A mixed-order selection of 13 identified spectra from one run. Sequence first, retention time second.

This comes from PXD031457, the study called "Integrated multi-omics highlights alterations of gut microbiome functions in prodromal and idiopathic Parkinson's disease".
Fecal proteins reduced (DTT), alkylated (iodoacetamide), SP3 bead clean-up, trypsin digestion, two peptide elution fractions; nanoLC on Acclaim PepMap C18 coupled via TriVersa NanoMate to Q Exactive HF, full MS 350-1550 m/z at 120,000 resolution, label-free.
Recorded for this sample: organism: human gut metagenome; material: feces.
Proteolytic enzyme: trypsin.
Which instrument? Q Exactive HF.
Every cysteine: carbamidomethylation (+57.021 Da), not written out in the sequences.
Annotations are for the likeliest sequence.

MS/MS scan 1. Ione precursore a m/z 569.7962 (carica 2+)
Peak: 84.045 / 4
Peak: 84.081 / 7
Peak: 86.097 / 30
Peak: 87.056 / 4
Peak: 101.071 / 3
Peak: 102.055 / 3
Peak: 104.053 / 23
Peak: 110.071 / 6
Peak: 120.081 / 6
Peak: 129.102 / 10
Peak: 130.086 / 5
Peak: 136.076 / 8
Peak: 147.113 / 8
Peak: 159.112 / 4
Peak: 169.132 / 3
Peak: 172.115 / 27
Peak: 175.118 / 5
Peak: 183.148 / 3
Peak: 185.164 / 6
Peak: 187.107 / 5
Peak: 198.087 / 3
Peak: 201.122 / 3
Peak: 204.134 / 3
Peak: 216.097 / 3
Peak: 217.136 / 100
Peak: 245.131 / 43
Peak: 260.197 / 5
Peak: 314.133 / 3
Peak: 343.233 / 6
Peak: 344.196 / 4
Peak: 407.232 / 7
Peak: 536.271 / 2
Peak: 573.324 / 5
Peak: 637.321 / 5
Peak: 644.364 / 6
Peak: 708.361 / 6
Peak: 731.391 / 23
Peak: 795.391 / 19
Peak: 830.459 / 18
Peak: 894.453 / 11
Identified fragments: 147.113 (y1 +K), 260.197 (y2 +L), 407.232 (y3 +M[Oxidation]), 536.271 (y4 +E), 637.321 (y5 +T), 708.361 (y6 +A), 795.391 (y7 +S), 894.453 (y8 +V), 245.131 (b2 +ML), 344.196 (b3 +V), 129.102 (y1-H2O), 130.086 (y1-NH3), 343.233 (y3-CH4SO), 573.324 (y5-CH4SO), 644.364 (y6-CH4SO), 731.391 (y7-CH4SO), 830.459 (y8-CH4SO), 217.136 (a2), 159.112 (int VS-CO), 187.107 (int VS), 84.045 (imm. E-H2O), 84.081 (imm. K-NH3), 86.097 (imm. L/I), 102.055 (imm. E), 104.053 (imm. M)
Ranked matches:
1) MLVSATEM[Oxidation]LK: 99%
Recorded at 59.3 min

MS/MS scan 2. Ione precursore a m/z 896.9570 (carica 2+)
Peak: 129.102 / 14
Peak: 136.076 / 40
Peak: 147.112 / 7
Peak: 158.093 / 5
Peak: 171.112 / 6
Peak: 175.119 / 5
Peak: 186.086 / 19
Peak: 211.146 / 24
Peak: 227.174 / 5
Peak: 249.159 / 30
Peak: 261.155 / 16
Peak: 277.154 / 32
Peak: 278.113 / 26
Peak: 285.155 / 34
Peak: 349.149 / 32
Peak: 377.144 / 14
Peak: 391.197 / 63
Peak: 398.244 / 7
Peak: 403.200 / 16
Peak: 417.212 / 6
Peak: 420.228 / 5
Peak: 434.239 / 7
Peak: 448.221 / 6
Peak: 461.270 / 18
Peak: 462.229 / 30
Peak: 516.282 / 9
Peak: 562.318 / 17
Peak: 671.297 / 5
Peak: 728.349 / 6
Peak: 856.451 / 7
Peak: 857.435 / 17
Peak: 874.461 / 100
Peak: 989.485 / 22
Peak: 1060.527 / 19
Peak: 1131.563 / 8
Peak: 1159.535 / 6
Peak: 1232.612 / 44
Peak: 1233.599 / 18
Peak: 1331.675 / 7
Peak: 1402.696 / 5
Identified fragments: 147.112 (y1 +K), 261.155 (y2 +N), 461.270 (y4 +SL), 562.318 (y5 +T), 874.461 (y8 +PTN), 989.485 (y9 +D), 1060.527 (y10 +A), 1131.563 (y11 +A), 1232.612 (y12 +T), 1331.675 (y13 +V), 1402.696 (y14 +A), 277.154 (b2 +LY), 391.197 (b3 +N), 462.229 (b4 +A), 129.102 (y1-H2O), 856.451 (y8-H2O), 857.435 (y8-NH3), 249.159 (a2), 434.239 (a4), 158.093 (int NA-CO), 171.112 (int AV), 186.086 (int NA), 278.113 (int YN), 285.155 (int NAV), 349.149 (int YNA), 448.221 (int YNAV), 136.076 (imm. Y), 1233.599 (y12 13C)
Ranked matches:
1) LYNAVTAADPTNTSLNK: 99%
Recorded at 63.3 min

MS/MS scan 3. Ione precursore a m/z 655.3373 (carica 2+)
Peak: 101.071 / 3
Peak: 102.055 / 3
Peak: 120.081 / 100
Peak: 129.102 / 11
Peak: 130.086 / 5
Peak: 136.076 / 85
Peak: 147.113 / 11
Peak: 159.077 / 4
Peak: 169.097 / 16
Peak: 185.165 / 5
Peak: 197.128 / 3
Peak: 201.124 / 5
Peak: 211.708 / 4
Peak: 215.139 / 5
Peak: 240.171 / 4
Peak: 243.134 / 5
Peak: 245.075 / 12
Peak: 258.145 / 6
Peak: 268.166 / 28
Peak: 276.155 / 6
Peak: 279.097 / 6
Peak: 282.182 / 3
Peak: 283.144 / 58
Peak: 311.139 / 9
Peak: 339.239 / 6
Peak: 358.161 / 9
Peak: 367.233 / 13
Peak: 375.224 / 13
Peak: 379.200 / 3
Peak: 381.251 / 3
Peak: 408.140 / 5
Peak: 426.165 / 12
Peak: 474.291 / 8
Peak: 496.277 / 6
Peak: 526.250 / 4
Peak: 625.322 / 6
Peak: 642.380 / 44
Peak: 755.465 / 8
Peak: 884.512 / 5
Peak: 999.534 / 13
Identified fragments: 147.113 (y1 +K), 276.155 (y2 +E), 375.224 (y3 +V), 474.291 (y4 +V), 642.380 (y6 +PA), 755.465 (y7 +L), 884.512 (y8 +E), 999.534 (y9 +D), 311.139 (b2 +FY), 426.165 (b3 +D), 129.102 (y1-H2O), 130.086 (y1-NH3), 258.145 (y2-H2O), 283.144 (a2), 169.097 (int PA), 215.139 (int EL-CO), 243.134 (int EL), 245.075 (int DE), 268.166 (int PAV), 279.097 (int YD), 282.182 (int LPA), 358.161 (int DEL), 367.233 (int PAVV), 381.251 (int LPAV), 408.140 (int YDE), 496.277 (int PAVVE), 102.055 (imm. E), 120.081 (imm. F), 136.076 (imm. Y)
Ranked matches:
1) FYDELPAVVEK: 99%
Recorded at 81.4 min

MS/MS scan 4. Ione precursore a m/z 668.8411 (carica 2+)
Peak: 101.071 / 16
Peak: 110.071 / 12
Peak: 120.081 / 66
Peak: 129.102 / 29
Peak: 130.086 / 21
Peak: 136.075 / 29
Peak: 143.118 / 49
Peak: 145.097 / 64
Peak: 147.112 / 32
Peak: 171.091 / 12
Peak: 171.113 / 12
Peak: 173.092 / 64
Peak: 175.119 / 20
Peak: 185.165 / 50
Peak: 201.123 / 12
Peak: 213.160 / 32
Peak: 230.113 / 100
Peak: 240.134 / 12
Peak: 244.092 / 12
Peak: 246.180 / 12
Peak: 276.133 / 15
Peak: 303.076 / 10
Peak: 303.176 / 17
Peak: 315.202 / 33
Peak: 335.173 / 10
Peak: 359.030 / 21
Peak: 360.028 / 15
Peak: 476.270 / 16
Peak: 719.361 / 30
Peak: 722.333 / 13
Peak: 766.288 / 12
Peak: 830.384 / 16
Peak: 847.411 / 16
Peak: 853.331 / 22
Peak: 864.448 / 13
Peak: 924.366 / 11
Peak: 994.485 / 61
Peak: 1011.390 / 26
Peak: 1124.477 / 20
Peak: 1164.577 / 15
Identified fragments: 147.112 (y1 +K), 246.180 (y2 +V), 476.270 (y4 +TE), 719.361 (y6 +NE), 847.411 (y7 +Q), 994.485 (y8 +F), 1164.577 (y10 +GI), 173.092 (b2 +TA), 230.113 (b3 +G), 129.102 (y1-H2O), 130.086 (y1-NH3), 830.384 (y7-NH3), 145.097 (a2), 143.118 (int GI-CO), 171.113 (int GI), 244.092 (int NE), 276.133 (int FQ), 101.071 (imm. Q), 120.081 (imm. F)
Ranked matches:
1) TAGIFQNETEVK: 99%
Recorded at 59.0 min

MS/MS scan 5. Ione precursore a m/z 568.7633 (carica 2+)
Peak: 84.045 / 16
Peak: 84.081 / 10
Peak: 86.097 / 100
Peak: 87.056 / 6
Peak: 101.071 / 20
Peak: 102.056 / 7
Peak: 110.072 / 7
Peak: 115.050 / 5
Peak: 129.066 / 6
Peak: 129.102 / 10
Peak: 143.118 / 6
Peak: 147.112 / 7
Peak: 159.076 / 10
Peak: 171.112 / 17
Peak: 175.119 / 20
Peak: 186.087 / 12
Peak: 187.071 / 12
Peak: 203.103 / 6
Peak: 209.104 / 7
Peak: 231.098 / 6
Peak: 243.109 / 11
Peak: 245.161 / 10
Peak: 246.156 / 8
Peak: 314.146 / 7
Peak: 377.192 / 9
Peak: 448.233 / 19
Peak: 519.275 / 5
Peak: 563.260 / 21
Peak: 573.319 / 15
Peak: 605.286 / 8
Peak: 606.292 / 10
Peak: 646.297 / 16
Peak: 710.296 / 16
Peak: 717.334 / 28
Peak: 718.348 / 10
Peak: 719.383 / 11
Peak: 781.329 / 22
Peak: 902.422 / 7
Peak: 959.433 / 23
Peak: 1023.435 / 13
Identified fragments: 175.119 (y1 +R), 246.156 (y2 +A), 377.192 (y3 +M), 448.233 (y4 +A), 563.260 (y5 +D), 710.296 (y6 +M[Oxidation]), 781.329 (y7 +A), 1023.435 (y10 +GGQ), 171.112 (b2 +IG), 646.297 (y6-CH4SO), 717.334 (y7-CH4SO), 902.422 (y9-CH4SO), 959.433 (y10-CH4SO), 143.118 (a2), 87.056 (int GG-CO), 115.050 (int GG), 159.076 (int DA-CO), 186.087 (int GQ), 187.071 (int DA), 243.109 (int GGQ), 314.146 (int GGQA), 84.045 (imm. Q-NH3), 86.097 (imm. L/I), 101.071 (imm. Q), 718.348 (y7-CH4SO 13C)
Ranked matches:
1) IGGQAM[Oxidation]DAMAR: 99%
Recorded at 32.3 min

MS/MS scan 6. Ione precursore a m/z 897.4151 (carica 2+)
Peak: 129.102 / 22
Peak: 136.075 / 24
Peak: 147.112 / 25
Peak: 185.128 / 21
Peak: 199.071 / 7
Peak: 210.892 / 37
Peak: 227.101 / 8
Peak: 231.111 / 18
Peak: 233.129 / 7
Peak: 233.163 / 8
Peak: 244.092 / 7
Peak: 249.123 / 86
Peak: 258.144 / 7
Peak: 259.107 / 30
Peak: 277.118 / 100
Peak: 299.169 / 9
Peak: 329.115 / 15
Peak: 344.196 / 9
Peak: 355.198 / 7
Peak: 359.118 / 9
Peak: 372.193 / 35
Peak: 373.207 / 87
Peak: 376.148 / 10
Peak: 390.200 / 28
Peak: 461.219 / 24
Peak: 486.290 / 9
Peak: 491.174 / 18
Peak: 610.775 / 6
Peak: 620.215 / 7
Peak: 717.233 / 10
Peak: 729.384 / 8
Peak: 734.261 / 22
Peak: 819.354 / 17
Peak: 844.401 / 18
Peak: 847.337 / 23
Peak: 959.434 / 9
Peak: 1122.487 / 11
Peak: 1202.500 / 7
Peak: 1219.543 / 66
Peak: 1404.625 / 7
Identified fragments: 147.112 (y1 +K), 373.207 (y3 +PE), 486.290 (y4 +L), 844.401 (y7 +DEN), 959.434 (y8 +D), 1122.487 (y9 +Y), 1219.543 (y10 +P), 1404.625 (y12 +AN), 277.118 (b2 +EF), 390.200 (b3 +I), 129.102 (y1-H2O), 258.144 (y2-H2O), 355.198 (y3-H2O), 259.107 (b2-H2O), 372.193 (b3-H2O), 249.123 (a2), 185.128 (int IA), 227.101 (int PE), 244.092 (int EN), 299.169 (int IAN), 359.118 (int DEN), 376.148 (int PYD), 491.174 (int PYDD), 620.215 (int PYDDE), 734.261 (int PYDDEN), 136.075 (imm. Y)
Ranked matches:
1) EFIANPYDDENLPEK: 99%
Recorded at 75.6 min

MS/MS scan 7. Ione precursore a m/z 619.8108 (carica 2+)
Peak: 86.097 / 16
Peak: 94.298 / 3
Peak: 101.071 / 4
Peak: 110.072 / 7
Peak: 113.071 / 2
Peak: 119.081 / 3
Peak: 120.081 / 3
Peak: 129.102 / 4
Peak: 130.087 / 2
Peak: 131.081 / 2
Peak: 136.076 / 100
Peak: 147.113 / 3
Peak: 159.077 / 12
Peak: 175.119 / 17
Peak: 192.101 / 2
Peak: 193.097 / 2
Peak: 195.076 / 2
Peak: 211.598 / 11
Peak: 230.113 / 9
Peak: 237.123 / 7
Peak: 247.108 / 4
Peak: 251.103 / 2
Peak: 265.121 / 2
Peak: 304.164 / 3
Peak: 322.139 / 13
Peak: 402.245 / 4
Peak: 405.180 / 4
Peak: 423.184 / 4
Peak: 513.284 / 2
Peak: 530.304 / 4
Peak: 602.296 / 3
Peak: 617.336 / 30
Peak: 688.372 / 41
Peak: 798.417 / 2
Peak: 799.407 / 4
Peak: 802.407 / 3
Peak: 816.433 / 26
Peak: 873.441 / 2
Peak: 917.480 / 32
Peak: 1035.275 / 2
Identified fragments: 175.119 (y1 +R), 402.245 (y3 +NI), 530.304 (y4 +Q), 617.336 (y5 +S), 688.372 (y6 +A), 816.433 (y7 +Q), 917.480 (y8 +T), 159.077 (b2 +TG), 322.139 (b3 +Y), 423.184 (b4 +T), 798.417 (y7-H2O), 799.407 (y7-NH3), 405.180 (b4-H2O), 131.081 (a2), 230.113 (int TQ), 237.123 (int YT-CO), 247.108 (int YT-H2O), 265.121 (int YT), 86.097 (imm. L/I), 101.071 (imm. Q), 136.076 (imm. Y)
Ranked matches:
1) TGYTQASQNIR: 99%
Recorded at 34.6 min

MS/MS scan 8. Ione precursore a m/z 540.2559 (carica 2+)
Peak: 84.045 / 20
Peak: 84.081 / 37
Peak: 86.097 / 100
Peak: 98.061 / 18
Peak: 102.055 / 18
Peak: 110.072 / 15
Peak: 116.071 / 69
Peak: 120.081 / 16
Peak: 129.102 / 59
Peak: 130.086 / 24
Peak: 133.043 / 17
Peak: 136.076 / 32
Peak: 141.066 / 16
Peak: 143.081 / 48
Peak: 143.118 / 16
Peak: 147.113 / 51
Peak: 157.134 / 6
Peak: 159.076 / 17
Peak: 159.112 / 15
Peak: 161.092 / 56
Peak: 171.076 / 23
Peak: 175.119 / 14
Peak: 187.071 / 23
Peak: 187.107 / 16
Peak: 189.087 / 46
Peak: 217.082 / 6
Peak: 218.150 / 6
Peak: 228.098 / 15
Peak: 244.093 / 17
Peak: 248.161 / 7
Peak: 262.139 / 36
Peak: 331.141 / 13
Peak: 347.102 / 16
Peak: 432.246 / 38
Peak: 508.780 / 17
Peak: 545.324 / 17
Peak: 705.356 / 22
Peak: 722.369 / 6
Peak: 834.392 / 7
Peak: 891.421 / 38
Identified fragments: 147.113 (y1 +K), 262.139 (y2 +D), 432.246 (y4 +GI), 545.324 (y5 +L), 705.356 (y6 +C), 834.392 (y7 +E), 891.421 (y8 +G), 189.087 (b2 +ST), 129.102 (y1-H2O), 130.086 (y1-NH3), 171.076 (b2-H2O), 228.098 (b3-H2O), 161.092 (a2), 141.066 (int TG-H2O), 159.076 (int TG), 187.071 (int GE), 331.141 (int CLG), 347.102 (int GEC), 84.045 (imm. E-H2O), 84.081 (imm. K-NH3), 86.097 (imm. L/I), 102.055 (imm. E), 133.043 (imm. C(cam))
Ranked matches:
1) STGECLGIDK: 99%
Recorded at 38.9 min

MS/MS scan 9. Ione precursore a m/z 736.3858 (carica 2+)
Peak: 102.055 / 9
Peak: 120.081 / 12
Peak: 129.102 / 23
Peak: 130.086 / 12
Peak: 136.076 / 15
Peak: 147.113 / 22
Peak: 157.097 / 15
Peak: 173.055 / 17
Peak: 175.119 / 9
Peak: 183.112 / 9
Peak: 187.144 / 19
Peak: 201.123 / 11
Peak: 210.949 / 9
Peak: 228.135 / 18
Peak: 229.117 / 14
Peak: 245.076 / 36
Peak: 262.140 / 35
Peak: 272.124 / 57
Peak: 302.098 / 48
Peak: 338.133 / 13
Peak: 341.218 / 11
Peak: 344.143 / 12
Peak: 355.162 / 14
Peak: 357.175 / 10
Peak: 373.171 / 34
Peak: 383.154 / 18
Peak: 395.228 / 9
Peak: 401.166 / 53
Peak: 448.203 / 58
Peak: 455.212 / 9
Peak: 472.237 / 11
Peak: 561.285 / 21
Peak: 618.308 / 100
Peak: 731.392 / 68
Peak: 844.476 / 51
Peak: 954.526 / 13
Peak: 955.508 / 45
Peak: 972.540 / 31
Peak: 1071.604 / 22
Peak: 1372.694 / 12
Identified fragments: 147.113 (y1 +K), 262.140 (y2 +D), 448.203 (y4 +GE), 561.285 (y5 +L), 618.308 (y6 +G), 731.392 (y7 +L), 844.476 (y8 +L), 972.540 (y9 +Q), 1071.604 (y10 +V), 1372.694 (y13 +GDE), 157.097 (b2 +VG), 272.124 (b3 +D), 401.166 (b4 +E), 130.086 (y1-NH3), 373.171 (y3-H2O), 954.526 (y9-H2O), 955.508 (y9-NH3), 383.154 (b4-H2O), 129.102 (a2), 173.055 (int GD), 201.123 (int EV-CO), 228.135 (int VQ), 229.117 (int EV), 245.076 (int DE), 302.098 (int GDE), 341.218 (int VQL), 344.143 (int DEV), 357.175 (int EVQ), 102.055 (imm. E)
Ranked matches:
1) VGDEVQLLGLGEDK: 99%
Recorded at 85.3 min

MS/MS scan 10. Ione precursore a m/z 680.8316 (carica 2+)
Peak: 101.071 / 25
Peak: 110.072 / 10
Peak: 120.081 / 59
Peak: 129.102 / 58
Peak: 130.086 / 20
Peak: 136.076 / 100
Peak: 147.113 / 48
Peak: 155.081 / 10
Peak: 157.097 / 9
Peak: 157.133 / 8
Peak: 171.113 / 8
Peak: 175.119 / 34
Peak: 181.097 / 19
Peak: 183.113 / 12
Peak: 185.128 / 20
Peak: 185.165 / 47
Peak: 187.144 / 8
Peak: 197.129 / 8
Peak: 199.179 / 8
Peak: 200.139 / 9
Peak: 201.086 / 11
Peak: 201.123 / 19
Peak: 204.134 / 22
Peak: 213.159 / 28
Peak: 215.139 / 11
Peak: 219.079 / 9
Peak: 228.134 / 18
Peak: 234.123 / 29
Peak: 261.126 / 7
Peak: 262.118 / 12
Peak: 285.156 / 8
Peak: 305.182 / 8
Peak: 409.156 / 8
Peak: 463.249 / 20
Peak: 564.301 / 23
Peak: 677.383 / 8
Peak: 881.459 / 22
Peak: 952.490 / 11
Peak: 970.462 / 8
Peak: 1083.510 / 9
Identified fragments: 147.113 (y1 +K), 204.134 (y2 +G), 305.182 (y3 +T), 463.249 (y5 +GT), 564.301 (y6 +T), 677.383 (y7 +I), 881.459 (y9 +GF), 262.118 (b2 +NF), 409.156 (b3 +M[Oxidation]), 129.102 (y1-H2O), 130.086 (y1-NH3), 234.123 (a2), 120.081 (imm. F)
Ranked matches:
1) NFM[Oxidation]AGFITGTTGK: 99%
Recorded at 72.0 min

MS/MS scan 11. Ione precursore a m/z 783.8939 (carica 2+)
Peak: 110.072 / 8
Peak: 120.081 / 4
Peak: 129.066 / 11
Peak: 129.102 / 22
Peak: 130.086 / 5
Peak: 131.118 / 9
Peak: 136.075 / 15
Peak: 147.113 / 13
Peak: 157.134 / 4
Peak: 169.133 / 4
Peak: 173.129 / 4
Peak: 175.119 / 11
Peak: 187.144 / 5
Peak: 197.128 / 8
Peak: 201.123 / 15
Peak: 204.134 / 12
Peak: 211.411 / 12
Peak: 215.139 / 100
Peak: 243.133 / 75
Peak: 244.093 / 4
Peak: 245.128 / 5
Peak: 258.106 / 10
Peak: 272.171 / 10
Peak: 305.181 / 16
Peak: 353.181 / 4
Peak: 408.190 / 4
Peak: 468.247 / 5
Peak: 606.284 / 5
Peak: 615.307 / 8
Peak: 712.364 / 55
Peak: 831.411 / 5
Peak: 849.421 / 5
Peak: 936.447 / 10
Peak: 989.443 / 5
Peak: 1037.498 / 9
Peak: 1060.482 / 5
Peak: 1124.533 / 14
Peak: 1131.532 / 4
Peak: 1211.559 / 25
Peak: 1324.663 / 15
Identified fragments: 147.113 (y1 +K), 204.134 (y2 +G), 305.181 (y3 +T), 468.247 (y4 +Y), 615.307 (y5 +F), 712.364 (y6 +P), 849.421 (y7 +H), 936.447 (y8 +S), 1037.498 (y9 +T), 1124.533 (y10 +S), 1211.559 (y11 +S), 606.284 (y11(2+)), 1324.663 (y12 +I), 243.133 (b2 +IE), 129.102 (y1-H2O), 130.086 (y1-NH3), 831.411 (y7-H2O), 215.139 (a2), 173.129 (int IS-CO), 201.123 (int IS), 245.128 (int PF), 408.190 (int PFY), 110.072 (imm. H), 120.081 (imm. F), 136.075 (imm. Y)
Ranked matches:
1) IEISSTSHPFYTGK: 99%
Recorded at 63.9 min

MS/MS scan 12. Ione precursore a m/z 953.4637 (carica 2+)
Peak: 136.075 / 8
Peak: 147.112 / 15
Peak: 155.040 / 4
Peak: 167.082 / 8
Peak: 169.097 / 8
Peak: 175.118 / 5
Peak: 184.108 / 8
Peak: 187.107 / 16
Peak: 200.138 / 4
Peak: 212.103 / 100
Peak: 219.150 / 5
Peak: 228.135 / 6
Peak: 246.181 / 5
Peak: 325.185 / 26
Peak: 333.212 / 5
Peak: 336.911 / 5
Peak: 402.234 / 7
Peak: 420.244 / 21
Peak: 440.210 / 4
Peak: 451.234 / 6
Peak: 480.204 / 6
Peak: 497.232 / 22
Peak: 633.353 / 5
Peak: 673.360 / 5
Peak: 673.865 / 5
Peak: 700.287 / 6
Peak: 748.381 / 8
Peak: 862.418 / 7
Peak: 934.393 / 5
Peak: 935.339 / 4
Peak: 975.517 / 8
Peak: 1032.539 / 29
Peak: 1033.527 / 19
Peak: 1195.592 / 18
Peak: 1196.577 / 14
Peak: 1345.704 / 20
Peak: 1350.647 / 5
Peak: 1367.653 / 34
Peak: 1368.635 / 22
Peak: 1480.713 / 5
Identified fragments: 147.112 (y1 +K), 246.181 (y2 +V), 333.212 (y3 +S), 420.244 (y4 +S), 633.353 (y6 +NV), 748.381 (y7 +D), 862.418 (y8 +N), 975.517 (y9 +L), 1032.539 (y10 +G), 1195.592 (y11 +Y), 1367.653 (y13 +GD), 1480.713 (y14 +L), 402.234 (y4-H2O), 187.107 (a2), 325.185 (int PNL), 497.232 (int PNLGD), 136.075 (imm. Y), 1033.527 (y10 13C), 1196.577 (y11 13C), 1368.635 (y13 13C)
Ranked matches:
1) DVPNLGDYGLNDNVSSVK: 99%
Recorded at 85.9 min

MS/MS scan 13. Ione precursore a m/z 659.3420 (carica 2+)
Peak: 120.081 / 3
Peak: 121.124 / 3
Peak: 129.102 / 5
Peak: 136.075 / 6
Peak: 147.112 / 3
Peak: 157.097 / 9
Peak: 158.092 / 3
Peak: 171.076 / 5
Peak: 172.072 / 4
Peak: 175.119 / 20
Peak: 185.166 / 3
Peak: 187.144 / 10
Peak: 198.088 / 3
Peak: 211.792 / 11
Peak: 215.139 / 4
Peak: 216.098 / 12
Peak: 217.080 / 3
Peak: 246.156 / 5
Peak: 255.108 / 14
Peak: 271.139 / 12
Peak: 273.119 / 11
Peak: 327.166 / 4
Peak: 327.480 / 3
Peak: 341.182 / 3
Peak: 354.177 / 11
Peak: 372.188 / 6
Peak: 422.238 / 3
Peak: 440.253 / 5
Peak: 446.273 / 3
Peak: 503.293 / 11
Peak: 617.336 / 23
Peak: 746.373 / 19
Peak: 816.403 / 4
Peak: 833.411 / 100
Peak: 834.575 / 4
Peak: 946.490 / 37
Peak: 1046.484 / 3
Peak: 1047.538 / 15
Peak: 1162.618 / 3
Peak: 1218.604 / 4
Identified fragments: 175.119 (y1 +R), 246.156 (y2 +A), 446.273 (y4 +TV), 503.293 (y5 +G), 617.336 (y6 +N), 746.373 (y7 +E), 833.411 (y8 +S), 946.490 (y9 +L), 1047.538 (y10 +T), 1218.604 (y12 +GN), 157.097 (b2 +VG), 271.139 (b3 +N), 372.188 (b4 +T), 158.092 (y1-NH3), 354.177 (b4-H2O), 129.102 (a2), 172.072 (int GN), 187.144 (int TL-CO), 198.088 (int NT-H2O), 215.139 (int TL), 216.098 (int NT), 217.080 (int SE), 255.108 (int GNT-H2O), 273.119 (int GNT)
Ranked matches:
1) VGNTLSENGTVAR: 99%
Recorded at 37.3 min